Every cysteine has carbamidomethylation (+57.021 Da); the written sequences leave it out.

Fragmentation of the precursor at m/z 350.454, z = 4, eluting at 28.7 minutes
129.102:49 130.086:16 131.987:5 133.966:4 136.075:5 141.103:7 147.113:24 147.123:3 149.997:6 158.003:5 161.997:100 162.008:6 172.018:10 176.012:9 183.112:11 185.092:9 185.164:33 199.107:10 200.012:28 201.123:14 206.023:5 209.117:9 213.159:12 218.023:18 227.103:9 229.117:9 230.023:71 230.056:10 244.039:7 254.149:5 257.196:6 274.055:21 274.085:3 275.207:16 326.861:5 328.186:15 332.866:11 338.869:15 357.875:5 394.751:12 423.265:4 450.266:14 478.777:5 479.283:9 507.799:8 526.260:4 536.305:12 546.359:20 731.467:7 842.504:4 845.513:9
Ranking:
* VLDPEGK(+114.04)GTIKK (prob. 0.99)
Intensity explained: 34%
Backbone bonds with an ion: 7 of 11
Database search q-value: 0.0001
Assignments:
* 129.102 = y1-H2O
* 130.086 = y1-NH3
* 147.113 = y1
* 185.164 = a2
* 213.159 = b2
* 257.196 = y2-H2O
* 275.207 = y2
* 328.186 = b3
* 357.875 = y9+++
* 394.751 = y6++
* 423.265 = y7++
* 478.777 = y8-H2O++
* 526.260 = PEGK(+114.04) internal
* 536.305 = y9++
* 546.359 = y5
* 845.513 = y7

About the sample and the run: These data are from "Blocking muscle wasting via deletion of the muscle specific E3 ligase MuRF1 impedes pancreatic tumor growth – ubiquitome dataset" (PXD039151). The sample analysed here came from Mus musculus. Sample conditions: material: tibialis anterior muscle (pooled); extract: diGly (K-ε-GG) ubiquitin remnant peptide enrichment. Proteins were digested with trypsin. Fragmentation by HCD; spectra measured on Orbitrap Fusion Lumos.